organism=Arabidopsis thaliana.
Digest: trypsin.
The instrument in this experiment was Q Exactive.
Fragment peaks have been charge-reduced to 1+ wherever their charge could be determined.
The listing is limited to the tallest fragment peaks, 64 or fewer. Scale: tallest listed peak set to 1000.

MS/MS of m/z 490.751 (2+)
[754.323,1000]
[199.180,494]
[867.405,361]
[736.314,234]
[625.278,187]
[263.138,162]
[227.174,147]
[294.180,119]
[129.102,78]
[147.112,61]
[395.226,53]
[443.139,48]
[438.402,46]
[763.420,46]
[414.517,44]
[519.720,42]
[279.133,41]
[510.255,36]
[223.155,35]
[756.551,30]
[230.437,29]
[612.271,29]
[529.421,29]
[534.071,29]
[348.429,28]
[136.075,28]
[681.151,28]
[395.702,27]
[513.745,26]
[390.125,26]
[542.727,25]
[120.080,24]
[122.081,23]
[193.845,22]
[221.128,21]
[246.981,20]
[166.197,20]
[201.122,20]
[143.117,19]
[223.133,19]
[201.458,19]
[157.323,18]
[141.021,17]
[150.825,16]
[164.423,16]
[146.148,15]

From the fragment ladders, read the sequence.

In neutral form, the 2+ precursor at m/z 490.751 has a mass of 979.487 Da.

y series, read from the C-terminus, starting from water plus a proton (19.018):
y1 147.112: +128.094 = K
y2 294.180: +147.068 = F
y3 395.226: +101.046 = T
y4 510.255: +115.029 = D
y5 625.278: +115.023 = D
y6 754.323: +129.045 = E
y7 867.405: +113.082 = L/I
Gap between the last y ion and the whole peptide (MH+): 113.09 = L/I

The match is the peptide LLEDDTFK. Its calculated mass is 979.486 Da. The ladders do not distinguish L from I.

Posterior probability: 99%
Peak annotations: y6 (754.323), a2 (199.180), y7 (867.405), y6-H2O (736.314), y5 (625.278), b2 (227.174), y2 (294.180), y1-H2O (129.102), y1 (147.112), y3 (395.226), y4 (510.255), immonium F (120.080)